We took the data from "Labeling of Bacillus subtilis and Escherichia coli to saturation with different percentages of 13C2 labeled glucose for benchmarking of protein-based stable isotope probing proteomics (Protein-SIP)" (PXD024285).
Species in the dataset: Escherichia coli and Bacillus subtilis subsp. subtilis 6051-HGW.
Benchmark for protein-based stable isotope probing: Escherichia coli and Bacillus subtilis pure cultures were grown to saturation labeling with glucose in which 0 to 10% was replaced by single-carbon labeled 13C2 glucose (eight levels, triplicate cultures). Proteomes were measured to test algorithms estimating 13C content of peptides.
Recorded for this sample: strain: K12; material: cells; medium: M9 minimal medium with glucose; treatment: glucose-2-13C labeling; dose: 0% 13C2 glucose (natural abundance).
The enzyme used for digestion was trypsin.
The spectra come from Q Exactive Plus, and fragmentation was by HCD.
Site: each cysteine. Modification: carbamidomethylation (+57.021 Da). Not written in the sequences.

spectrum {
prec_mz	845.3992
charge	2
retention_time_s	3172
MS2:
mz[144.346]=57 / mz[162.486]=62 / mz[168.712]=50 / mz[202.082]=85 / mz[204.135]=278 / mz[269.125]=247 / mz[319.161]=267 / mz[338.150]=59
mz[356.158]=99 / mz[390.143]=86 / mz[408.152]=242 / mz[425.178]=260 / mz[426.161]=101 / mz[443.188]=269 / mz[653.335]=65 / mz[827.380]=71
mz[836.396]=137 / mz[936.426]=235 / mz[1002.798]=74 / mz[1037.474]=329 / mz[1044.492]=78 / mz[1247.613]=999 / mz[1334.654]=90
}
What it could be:
1. PGNSSPITSESNTVDGK - 90%
Chemical formula: C68H112N20O30
Precursor mass error: -0.9 ppm
Precursor neutral mass: 1688.784 Da
Interpreted peaks:
1247.61: y12
1037.47: y10
204.14: y2
443.19: b5
319.16: y3
425.18: b5-H2O
269.13: b3
936.43: y9
836.40: p-H2O^2
426.16: b5-NH3
356.16: b4
1334.65: y13
202.08: internal NS
338.15: b4-H2O